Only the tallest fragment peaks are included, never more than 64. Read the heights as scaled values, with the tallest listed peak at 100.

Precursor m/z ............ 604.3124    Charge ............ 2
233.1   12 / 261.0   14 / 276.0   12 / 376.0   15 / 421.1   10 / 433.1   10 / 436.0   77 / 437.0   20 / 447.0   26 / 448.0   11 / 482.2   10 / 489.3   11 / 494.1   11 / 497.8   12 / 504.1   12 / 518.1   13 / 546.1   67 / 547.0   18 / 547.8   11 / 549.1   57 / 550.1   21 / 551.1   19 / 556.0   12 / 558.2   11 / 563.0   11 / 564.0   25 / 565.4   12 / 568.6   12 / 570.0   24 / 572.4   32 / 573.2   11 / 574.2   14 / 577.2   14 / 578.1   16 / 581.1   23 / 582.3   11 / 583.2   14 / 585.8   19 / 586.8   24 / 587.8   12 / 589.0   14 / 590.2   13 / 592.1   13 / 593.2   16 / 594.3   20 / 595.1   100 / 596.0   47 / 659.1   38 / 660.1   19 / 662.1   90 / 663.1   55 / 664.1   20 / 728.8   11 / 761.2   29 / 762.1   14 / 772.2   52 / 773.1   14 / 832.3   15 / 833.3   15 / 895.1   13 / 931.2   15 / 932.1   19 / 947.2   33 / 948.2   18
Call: M[+15.9949]LDAVLLNM[+15.9949]R
How sure: 0.50
Other possibilities: M[+15.9949]LDAVLINM[+15.9949]R - 0.50
Leucine and isoleucine cannot be told apart here.
Precursor neutral mass: 1206.610 Da
Labelled peaks (first sequence):
261.0 b2
376.0 b3
436.0 y3
437.0 y3 isotope
447.0 b4
448.0 b4 isotope
546.1 b5
547.0 b5 isotope
549.1 y4
550.1 y4 isotope
595.1 p-H2O++
659.1 b6
660.1 b6 isotope
662.1 y5
761.2 y6
762.1 y6 isotope
772.2 b7
773.1 b7 isotope
832.3 y7
947.2 y8
948.2 y8 isotope

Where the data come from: Digestion of the proteins employed trypsin. Fragmentation method: CID. Expect fragment mass errors of up to 0.5 m/z.